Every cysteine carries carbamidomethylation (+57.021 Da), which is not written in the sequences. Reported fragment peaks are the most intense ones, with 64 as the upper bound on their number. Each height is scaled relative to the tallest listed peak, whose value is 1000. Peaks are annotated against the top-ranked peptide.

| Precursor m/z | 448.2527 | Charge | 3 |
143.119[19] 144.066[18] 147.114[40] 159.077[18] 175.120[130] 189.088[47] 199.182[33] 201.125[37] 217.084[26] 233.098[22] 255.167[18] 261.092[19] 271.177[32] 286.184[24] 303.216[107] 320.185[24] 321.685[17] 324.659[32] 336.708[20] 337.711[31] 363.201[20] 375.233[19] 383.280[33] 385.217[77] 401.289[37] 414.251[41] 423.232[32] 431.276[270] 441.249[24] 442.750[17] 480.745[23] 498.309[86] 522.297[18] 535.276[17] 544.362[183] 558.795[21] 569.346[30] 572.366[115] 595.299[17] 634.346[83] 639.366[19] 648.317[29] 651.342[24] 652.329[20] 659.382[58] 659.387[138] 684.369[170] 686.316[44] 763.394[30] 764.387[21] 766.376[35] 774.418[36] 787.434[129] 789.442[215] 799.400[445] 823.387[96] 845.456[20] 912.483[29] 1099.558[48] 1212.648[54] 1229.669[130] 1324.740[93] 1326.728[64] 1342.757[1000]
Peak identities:
- y1, 175.120
- a2, 199.182
- y2, 303.216
- y5-NH3^2+, 321.685
- b3, 383.280
- y3-NH3, 414.251
- y7^2+, 423.232
- y3, 431.276
- y8^2+, 480.745
- b4, 498.309
- y4, 544.362
- y9^2+, 558.795
- b5, 569.346
- y5, 659.382
- b6, 684.369
- y6, 774.418
- b7, 799.400
- y7, 845.456
- b8, 912.483
- y9-NH3, 1099.558
- y10-NH3, 1212.648
- y10, 1229.669
- p, 1342.757
Call: LLRDADDLQKR, very high, 99%
Theoretical neutral mass: 1341.7365 Da | Share of listed intensity explained: 62% | Bonds covered: 10 of 10 | Order taken from the database: none

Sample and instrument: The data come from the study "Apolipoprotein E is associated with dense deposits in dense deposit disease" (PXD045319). The sample was prepared from Homo sapiens. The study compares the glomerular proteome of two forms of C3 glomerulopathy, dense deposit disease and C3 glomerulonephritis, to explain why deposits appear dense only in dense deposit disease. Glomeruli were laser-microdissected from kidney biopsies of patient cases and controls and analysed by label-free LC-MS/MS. The protein sample was treated with trypsin for digestion.